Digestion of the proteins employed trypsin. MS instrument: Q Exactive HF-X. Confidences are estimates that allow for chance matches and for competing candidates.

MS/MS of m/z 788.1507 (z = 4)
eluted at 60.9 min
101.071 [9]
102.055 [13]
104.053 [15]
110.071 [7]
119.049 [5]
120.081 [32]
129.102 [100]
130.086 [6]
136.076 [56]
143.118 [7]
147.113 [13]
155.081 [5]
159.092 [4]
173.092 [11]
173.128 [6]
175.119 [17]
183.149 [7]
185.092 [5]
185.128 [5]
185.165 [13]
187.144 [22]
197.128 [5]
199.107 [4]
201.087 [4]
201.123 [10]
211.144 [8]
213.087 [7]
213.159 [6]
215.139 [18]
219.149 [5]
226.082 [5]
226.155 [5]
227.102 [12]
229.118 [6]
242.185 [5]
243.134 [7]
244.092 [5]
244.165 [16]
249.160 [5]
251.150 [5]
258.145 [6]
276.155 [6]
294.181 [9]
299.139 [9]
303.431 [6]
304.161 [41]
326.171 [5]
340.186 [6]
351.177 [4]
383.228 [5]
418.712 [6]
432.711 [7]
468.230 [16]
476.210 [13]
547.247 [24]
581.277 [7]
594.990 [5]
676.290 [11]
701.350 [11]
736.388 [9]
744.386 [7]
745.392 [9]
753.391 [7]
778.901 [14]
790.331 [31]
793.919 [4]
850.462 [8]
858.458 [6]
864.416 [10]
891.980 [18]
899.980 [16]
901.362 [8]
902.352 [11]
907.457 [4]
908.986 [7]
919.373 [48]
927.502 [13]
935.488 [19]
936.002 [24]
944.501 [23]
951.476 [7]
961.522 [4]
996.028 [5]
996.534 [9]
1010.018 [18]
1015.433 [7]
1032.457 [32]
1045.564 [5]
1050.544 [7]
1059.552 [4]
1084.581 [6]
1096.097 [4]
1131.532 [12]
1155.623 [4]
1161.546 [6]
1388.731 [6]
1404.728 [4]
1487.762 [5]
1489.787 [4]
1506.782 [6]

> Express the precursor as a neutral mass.
Mass (neutral) 3148.574 Da, computed as (m/z − 1.00728) × 4.

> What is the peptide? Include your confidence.
- TILQM[+15.9949]SLDHHIVTPLTAMVIENEAGDER	85%

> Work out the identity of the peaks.
101.071 is immonium Q, 102.055 is immonium E, 104.053 is immonium M, 110.071 is immonium H, 155.081 is internal TA-H2O, 173.092 is internal TA, 173.128 is internal SL-CO, 175.119 is y1, 183.149 is internal PL-CO, 185.165 is internal IV-CO, 187.144 is a2, 197.128 is b2-H2O, 199.107 is internal TP, 201.087 is internal EA, 201.123 is internal SL, 211.144 is internal PL, 213.159 is internal IV, 215.139 is b2, 226.082 is internal EN-H2O, 229.118 is internal LD, 243.134 is internal IE, 244.092 is internal EN, 251.150 is internal HI, 304.161 is y2, 383.228 is internal PLTA, 476.210 is y4, 547.247 is y5, 676.290 is y6, 744.386 is b13-H2O^2, 753.391 is b13^2, 790.331 is y7, 858.458 is b15^2, 864.416 is y16-H2O^2, 899.980 is b16-H2O^2, 901.362 is y8-H2O, 902.352 is y8-NH3, 908.986 is b16^2, 919.373 is y8, 935.488 is b17-H2O^2, 944.501 is b17^2, 1010.018 is b18^2, 1015.433 is y9-NH3, 1032.457 is y9, 1050.544 is b19-H2O^2, 1059.552 is b19^2, 1131.532 is y10, 1404.728 is b12, 1487.762 is b13-H2O

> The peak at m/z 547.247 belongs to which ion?
The signal at m/z 547.247 corresponds to y5, namely the last 5 residues (AGDER), charge 1+.